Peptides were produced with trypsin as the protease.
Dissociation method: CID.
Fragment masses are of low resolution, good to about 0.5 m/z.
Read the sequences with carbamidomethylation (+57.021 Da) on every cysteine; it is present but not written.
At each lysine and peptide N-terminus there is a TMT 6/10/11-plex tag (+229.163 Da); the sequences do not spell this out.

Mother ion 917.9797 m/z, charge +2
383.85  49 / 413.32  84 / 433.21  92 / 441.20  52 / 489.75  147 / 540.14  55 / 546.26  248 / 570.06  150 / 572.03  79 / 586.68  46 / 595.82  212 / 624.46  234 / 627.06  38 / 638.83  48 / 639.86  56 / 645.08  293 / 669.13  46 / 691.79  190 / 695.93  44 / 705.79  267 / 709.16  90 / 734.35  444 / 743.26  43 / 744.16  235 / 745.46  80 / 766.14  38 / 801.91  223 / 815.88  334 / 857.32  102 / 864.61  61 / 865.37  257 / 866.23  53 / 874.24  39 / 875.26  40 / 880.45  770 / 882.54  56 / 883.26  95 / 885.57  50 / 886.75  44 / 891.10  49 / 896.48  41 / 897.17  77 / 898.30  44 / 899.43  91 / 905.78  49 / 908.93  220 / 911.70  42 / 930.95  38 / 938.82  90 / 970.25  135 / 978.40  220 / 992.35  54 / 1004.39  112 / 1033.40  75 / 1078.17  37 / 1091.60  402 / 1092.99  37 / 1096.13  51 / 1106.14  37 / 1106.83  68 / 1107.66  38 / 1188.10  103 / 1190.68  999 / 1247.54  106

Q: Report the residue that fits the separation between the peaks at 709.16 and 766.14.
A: Subtraction gives 56.98, which matches the residue mass of glycine (G) (57.02).

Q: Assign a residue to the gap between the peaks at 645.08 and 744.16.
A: A residue mass of 99.07, that of valine (V), matches the observed gap of 99.08.

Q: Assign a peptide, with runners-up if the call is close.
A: NLDHGVLLVGYGYEG [99%]

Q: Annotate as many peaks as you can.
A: {"b9": 1190.68, "b14 2+": 880.45, "b12 2+": 734.35, "b8": 1091.60, "b13 2+": 815.88, "y6": 645.08, "b11 2+": 705.79, "b6": 865.37, "b8 2+": 546.26, "y7": 744.16, "b10 2+": 624.46, "p-H2O 2+": 908.93, "b7": 978.40, "b9 2+": 595.82, "y5-H2O": 570.06, "b7 2+": 489.75, "y9": 970.25, "b10": 1247.54, "y8": 857.32, "b4": 709.16, "b3": 572.03, "b6 isotope": 866.23, "b5": 766.14, "y6-H2O": 627.06}

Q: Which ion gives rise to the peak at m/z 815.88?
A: Ion: b13 2+. m/z: 815.88. Corresponds to the first 13 residues (NLDHGVLLVGYGY), charge 2+.

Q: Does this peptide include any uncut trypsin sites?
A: None present.